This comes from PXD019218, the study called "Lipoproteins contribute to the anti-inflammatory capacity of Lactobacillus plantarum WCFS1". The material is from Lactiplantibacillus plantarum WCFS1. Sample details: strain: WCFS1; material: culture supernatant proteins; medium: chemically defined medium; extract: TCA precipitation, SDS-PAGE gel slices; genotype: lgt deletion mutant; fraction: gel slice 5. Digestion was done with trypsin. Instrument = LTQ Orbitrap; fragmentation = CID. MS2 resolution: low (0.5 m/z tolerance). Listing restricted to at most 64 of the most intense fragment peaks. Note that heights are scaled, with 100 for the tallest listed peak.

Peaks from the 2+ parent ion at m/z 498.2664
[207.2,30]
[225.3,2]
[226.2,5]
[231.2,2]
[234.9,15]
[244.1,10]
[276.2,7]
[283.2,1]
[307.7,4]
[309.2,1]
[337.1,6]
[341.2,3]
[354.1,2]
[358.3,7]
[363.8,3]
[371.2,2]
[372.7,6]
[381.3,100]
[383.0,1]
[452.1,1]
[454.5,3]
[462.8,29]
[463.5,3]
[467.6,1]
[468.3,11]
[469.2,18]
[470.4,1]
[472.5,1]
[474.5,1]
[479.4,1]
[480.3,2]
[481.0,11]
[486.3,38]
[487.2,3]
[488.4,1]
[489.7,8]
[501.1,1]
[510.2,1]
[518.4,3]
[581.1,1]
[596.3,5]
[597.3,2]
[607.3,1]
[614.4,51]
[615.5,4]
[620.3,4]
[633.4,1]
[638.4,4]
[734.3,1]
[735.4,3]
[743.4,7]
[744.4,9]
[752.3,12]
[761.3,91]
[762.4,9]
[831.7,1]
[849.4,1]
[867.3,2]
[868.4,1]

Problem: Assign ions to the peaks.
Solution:
207.2 → a2
226.2 → y2-H2O
234.9 → b2
244.1 → y2
307.7 → y5^2+
341.2 → y3-NH3
358.3 → y3
381.3 → y6^2+
462.8 → y7^2+
468.3 → y4-H2O
469.2 → y4-NH3
470.4 → y4-NH3 iso1
486.3 → y4
487.2 → y4 iso1
596.3 → y5-H2O
614.4 → y5
615.5 → y5 iso1
620.3 → b5-H2O
638.4 → b5
735.4 → b6-NH3
743.4 → y6-H2O
744.4 → y6-NH3
752.3 → b6
761.3 → y6
762.4 → y6 iso1

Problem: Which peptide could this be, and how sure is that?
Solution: AYFKQNPK, 0.99